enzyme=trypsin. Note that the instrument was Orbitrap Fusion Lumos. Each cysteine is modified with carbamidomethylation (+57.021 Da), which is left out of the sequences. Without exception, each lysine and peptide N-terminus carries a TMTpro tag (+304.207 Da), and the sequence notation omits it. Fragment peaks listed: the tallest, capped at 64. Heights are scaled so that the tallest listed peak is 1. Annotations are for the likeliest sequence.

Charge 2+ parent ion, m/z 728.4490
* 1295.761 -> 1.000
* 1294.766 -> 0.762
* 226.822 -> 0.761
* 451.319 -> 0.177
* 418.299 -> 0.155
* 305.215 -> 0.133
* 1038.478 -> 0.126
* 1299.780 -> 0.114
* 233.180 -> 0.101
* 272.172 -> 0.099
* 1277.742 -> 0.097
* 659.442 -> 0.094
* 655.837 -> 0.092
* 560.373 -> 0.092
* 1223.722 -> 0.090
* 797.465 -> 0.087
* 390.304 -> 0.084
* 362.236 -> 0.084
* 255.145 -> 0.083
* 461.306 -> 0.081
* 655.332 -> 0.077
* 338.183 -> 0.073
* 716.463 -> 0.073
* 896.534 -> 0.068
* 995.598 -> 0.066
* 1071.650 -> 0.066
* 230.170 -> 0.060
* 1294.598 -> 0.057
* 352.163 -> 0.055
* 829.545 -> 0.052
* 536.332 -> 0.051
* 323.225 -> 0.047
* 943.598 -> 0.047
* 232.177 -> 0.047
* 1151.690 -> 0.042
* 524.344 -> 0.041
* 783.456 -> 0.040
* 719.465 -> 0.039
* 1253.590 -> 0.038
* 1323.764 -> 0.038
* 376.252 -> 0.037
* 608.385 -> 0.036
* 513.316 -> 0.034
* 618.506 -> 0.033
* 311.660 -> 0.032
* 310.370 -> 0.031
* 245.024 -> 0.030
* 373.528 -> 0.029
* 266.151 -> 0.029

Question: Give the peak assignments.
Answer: y2 at 272.17, y4 at 513.32, y7 at 797.47, y8 at 896.53, y9 at 995.60, b1 at 362.24, b2 at 461.31, b3 at 560.37, b4 at 659.44, b5 at 716.46, b6 at 829.55, b7 at 943.60, b8 at 1071.65, y2-NH3 at 255.15, tag ion at 305.22

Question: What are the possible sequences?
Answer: GVVVGLNQIPR (99%)